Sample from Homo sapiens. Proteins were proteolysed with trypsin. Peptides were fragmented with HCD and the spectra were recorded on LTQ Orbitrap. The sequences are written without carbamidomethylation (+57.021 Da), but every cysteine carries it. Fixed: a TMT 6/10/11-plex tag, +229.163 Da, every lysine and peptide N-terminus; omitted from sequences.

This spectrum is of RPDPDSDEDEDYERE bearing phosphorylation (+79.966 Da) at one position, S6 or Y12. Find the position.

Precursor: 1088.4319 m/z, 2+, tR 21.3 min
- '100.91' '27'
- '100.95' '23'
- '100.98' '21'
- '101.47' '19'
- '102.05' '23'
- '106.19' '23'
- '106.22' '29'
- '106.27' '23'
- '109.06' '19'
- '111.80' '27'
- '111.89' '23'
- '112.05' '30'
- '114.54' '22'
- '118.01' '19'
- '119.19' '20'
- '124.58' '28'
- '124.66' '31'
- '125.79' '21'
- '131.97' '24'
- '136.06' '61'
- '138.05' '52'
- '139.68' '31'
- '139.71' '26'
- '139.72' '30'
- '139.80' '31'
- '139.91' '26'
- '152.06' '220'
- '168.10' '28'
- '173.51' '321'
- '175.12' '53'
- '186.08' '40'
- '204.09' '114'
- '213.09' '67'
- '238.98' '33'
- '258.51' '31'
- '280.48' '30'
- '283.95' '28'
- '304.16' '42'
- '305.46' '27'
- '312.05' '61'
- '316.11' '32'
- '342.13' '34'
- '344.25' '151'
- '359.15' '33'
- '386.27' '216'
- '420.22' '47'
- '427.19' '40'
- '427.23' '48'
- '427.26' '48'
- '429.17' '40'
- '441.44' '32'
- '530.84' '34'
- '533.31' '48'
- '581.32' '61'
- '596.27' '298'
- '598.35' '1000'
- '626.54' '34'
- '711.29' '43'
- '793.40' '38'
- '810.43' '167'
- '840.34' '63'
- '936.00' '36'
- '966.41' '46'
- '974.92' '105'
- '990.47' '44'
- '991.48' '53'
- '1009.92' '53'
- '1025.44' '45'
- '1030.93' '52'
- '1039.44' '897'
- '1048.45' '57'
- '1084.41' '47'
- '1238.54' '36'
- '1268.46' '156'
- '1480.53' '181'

On the basis of y(4)+ at 596.27, y(6)+ at 840.34 and y(8)+ at 1084.41, the site that fits is S6, not Y12. The modification is placed on S6, which gives RPDPDS[Phospho]DEDEDYERE.

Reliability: near certain, 99%
Fragment ions: y(2)+ 304.16, y(4)+ 596.27, y(5)+ 711.29, y(6)+ 840.34, y(8)+ 1084.41, b(1)+ 386.27, b(3)+ 598.35, b(5)+ 810.43, y(10)-H3PO4+ 1268.46, y(12)-H3PO4+ 1480.53, b(3)-NH3+ 581.32, b(5)-NH3+ 793.40, b(9)-H3PO4+ 1238.54, prec-H3PO4++ 1039.44, int. PD 213.09, Imm-E 102.05